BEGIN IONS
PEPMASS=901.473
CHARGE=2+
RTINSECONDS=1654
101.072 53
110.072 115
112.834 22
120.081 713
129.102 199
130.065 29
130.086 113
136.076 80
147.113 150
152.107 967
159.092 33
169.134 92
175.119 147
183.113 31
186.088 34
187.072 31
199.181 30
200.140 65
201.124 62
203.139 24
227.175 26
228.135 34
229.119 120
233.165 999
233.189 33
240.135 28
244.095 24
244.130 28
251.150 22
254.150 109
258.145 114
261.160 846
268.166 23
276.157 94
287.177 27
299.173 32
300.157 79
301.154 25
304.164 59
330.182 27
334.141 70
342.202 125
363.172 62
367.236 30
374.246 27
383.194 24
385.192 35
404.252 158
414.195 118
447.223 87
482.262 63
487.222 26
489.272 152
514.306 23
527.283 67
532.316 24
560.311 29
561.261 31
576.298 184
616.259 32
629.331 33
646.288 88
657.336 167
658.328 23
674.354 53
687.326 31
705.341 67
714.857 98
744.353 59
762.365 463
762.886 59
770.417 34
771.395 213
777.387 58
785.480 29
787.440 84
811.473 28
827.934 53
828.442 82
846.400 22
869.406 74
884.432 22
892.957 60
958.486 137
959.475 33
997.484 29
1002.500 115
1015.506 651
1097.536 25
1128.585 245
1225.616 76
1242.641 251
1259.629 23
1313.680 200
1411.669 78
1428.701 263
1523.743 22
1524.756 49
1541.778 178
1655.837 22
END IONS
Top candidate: FLLDANLGK(+68.03)GEGDKEK, secure
Modified residues: crotonylation on K9 | Formula: C80H128N20O27 | Share of listed intensity explained: 73% | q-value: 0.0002 | Source protein: Pyruvate kinase II (pykA, P21599) | Species: Escherichia coli | Residues whose order the peaks leave open: G12-D13
Interpreted peaks: 120.08 imm F; 129.10 y1-18; 130.09 y1-17; 147.11 y1; 186.09 int. AN; 187.07 int. DA; 199.18 int. LL-28; 200.14 int. NL-28; 201.12 int. LD-28; 227.18 int. LL; 228.14 int. NL; 229.12 int. LD; 233.17 a2; 244.10 int. GEG; 244.13 int. DK; 254.15 int. GK(+68.03); 258.15 y2-18; 261.16 b2; 276.16 y2; 299.17 int. ANL; 300.16 int. LDA; 342.20 int. LLD; 367.24 int. LGK(+68.03); 374.25 b3; 383.19 int. K(+68.03)GE; 404.25 y3; 489.27 b4; 532.32 a5; 560.31 b5; 576.30 y5; 657.34 y12(2+); 674.35 b6; 687.33 y6-18; 705.34 y6; 714.86 y13(2+); 744.35 y7-18; 762.37 y7; 762.89 y14-17(2+); 770.42 b7-17; 771.40 y14(2+); 787.44 b7; 827.93 y15(2+); 828.44 y15(2+)+i; 892.96 precursor-17(2+); 958.49 y8; 997.48 y9-18; 1015.51 y9; 1128.59 y10; 1225.62 y11-17; 1242.64 y11; 1313.68 y12; 1411.67 y13-17; 1428.70 y13; 1524.76 y14-17; 1541.78 y14; 1655.84 b15

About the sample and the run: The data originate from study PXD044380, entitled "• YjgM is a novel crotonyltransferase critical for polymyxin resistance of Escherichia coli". The analysed material came from Escherichia coli. The sample: material: whole-cell protein; genotype: wild type; extract: crotonyl-lysine peptide enrichment. The enzyme used for digestion was trypsin. Fragmentation by HCD; spectra measured on Q Exactive.